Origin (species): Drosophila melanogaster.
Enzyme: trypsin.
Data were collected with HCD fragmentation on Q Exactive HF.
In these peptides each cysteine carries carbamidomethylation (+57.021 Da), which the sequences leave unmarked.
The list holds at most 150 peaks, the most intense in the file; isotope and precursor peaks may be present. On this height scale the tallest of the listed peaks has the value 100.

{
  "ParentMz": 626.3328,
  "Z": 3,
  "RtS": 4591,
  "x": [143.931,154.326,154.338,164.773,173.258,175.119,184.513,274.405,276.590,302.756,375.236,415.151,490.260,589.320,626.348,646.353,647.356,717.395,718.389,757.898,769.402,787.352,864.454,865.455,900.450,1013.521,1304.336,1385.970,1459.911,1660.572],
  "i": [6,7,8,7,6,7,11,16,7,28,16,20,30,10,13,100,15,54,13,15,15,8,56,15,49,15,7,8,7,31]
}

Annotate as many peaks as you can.
y1 +R 175.119, y3 +VT 375.236, y4 +D 490.260, y5 +V 589.320, y6 +G 646.353, y7 +A 717.395, y8 +F 864.454, b8 769.402, b9 +M 900.450, b10 +I 1013.521, y6 13C 647.356, y8 13C 865.455

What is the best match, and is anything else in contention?
LPGISETAMIFAGVDVTR [confident, 99%]